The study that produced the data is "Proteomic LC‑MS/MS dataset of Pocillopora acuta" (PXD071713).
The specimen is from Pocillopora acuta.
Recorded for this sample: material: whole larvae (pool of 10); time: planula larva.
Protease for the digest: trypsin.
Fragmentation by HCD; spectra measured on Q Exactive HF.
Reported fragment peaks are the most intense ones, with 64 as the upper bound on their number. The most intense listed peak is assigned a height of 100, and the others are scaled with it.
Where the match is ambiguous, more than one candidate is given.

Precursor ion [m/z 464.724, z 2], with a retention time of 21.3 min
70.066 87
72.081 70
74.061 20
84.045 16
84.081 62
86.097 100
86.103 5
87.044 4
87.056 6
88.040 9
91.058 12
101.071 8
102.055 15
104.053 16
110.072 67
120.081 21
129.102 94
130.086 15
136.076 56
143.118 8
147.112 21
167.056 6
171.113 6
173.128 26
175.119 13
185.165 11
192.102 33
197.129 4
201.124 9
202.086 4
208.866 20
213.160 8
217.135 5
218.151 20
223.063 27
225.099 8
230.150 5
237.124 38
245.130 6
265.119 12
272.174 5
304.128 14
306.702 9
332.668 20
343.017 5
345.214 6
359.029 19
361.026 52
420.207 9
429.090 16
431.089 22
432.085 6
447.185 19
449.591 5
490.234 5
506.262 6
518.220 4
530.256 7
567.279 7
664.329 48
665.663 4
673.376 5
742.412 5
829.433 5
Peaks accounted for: 129.102 y1-18 | 70.066 immonium P | 84.081 immonium K-17 | 136.076 immonium Y | 664.329 y6 | 237.124 a2 | 120.081 immonium F | 147.112 y1 | 332.668 y6^2 | 218.151 y2 | 74.061 immonium T | 447.185 PFSD internal | 130.086 y1-17 | 265.119 b2 | 201.124 y2-17 | 88.040 immonium D | 420.207 y4 | 567.279 y5 | 518.220 PFSDA internal
Hits:
* YTPFSDAK 0.98
Mods: none; Explained intensity: 45%; Bonds covered: 5 of 7; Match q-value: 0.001